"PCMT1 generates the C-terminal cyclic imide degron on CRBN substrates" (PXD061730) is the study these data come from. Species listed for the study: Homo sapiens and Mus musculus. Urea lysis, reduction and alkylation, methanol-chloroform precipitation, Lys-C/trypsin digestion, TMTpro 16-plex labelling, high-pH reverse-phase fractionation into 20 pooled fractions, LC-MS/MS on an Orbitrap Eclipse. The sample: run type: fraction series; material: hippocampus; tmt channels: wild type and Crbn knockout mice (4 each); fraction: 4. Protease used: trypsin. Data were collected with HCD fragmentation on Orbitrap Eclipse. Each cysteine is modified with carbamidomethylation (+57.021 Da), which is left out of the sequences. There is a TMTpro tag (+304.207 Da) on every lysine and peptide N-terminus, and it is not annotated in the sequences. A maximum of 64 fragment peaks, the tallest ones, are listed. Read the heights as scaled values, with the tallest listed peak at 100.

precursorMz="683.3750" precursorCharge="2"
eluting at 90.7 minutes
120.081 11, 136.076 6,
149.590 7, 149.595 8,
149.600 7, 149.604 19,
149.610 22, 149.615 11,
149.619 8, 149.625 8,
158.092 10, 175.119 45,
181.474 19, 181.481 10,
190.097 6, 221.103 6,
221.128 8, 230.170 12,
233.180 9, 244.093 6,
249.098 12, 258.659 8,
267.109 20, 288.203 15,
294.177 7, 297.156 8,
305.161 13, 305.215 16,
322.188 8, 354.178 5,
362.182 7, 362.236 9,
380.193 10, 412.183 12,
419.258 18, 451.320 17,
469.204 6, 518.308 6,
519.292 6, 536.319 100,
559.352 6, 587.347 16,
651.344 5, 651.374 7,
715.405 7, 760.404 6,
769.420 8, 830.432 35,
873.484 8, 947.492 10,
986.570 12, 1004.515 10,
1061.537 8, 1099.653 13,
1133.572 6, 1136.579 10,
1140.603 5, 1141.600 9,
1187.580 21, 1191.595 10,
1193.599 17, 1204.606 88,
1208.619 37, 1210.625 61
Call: GGPAQDLTFR
Assignment confidence: 0.99
Molecular formula: C54[13C]7H97N15[15N]2O18 | Calculated monoisotopic mass: 1364.7373 Da | Precursor mass error: -1.4 ppm | Explained intensity: 37% | Cleavages seen: 7 of 9 | Neutral mass: 1364.735 Da
Identified fragments:
immonium F 120.08
y_1-NH3 158.09
y_1 175.12
internal PAQ 297.16
y_2-NH3 305.16
intact tag 305.22
y_2 322.19
internal GPAQ 354.18
b_1 362.24
internal PAQD 412.18
b_2 419.26
y_4-H2O 518.31
y_4-NH3 519.29
y_4 536.32
a_4 559.35
b_4 587.35
y_5 651.34
b_5 715.41
b_6 830.43
y_8 947.49
y_9 1004.52